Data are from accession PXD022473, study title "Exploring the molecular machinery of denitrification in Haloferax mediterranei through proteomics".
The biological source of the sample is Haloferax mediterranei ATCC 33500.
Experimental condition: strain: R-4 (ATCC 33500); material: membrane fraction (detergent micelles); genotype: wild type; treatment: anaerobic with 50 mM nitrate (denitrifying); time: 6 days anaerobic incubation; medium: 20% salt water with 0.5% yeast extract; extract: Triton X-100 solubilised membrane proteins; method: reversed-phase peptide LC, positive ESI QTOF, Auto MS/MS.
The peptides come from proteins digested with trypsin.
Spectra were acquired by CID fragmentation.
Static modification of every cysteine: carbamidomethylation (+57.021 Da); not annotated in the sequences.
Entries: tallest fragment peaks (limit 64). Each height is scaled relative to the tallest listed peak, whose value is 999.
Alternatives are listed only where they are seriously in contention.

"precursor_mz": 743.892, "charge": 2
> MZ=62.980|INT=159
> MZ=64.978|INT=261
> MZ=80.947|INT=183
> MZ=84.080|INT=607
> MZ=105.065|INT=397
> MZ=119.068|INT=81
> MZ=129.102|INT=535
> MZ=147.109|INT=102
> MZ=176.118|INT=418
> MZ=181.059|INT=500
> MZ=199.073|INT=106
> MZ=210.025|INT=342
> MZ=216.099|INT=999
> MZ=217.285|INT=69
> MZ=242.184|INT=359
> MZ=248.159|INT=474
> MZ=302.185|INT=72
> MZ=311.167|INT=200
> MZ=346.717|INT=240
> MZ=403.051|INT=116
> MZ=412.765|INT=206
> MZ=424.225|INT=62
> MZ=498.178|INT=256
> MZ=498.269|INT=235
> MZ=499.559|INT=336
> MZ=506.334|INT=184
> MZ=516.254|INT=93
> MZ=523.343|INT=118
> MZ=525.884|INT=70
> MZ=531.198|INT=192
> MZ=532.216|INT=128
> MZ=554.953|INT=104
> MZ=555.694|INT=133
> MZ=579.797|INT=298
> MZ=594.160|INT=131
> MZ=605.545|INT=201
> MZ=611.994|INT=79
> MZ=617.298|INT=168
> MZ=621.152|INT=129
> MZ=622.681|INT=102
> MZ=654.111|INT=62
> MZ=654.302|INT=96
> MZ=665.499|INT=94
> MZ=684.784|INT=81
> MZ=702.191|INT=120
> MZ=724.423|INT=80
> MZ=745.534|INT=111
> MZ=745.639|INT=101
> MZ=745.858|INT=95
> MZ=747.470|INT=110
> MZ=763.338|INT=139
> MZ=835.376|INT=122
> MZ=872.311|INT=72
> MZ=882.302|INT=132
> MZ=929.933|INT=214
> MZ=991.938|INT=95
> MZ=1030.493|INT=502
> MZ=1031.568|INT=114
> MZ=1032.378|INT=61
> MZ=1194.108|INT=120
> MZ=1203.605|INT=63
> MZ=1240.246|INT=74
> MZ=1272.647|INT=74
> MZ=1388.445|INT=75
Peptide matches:
1. SQLKPVAEEQETK (probable, 90%)
Modified residues: none
Calculated mass: 1485.7675 Da
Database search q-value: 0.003
Taxon: Haloferax mediterranei
Neutral mass: 1485.769 Da
Interpreted peaks: y1 +K = 147.109, y2 +T = 248.159, y6 = 763.338, y9 +PVA = 1030.493, y10^2 +K = 579.797, b2 +SQ = 216.099, b7 = 724.423, y1-H2O = 129.102, b2-NH3 = 199.073, b3-H2O = 311.167, int. PVAEEQ = 654.302, imm K-NH3 = 84.080